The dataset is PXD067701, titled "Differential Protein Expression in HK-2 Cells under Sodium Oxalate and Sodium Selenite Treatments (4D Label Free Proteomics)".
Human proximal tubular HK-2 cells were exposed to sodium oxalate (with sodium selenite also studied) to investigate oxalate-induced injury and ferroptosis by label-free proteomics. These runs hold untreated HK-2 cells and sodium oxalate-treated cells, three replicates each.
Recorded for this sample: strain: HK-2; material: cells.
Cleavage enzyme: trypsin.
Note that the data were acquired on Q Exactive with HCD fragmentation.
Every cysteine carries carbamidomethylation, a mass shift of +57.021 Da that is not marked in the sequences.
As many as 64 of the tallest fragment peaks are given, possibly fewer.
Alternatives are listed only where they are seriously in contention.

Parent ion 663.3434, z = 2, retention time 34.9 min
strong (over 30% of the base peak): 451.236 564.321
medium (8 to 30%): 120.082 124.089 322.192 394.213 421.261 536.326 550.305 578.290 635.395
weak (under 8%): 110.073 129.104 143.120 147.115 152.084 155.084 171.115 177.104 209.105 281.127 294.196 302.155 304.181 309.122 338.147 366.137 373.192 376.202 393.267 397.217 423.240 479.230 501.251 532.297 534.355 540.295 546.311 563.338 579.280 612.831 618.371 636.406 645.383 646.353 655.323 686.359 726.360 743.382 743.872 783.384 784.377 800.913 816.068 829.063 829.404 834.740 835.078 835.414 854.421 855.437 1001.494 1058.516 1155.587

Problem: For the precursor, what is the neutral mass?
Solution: Applying (m/z − 1.00728) × 2 yields 1324.672 Da.

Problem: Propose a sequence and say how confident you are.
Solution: GIPGFAGADGGPGPR
Match confidence: very high

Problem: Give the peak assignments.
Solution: 120.082 [F immonium] | 143.120 [a(2)] | 171.115 [b(2)] | 501.251 [y(11)^2] | 540.295 [y(6)] | 578.290 [y(13)^2] | 655.323 [y(7)] | 726.360 [y(8)] | 783.384 [y(9)] | 854.421 [y(10)] | 1001.494 [y(11)] | 1058.516 [y(12)]

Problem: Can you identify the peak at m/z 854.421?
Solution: What appears at m/z 854.421 is y(10), namely the last 10 residues (AGADGGPGPR), charge 1+.

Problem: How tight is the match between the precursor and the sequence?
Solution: The calculated m/z is 663.3335, so the error is +15.0 ppm.

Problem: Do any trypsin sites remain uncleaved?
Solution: Missed cleavages: none.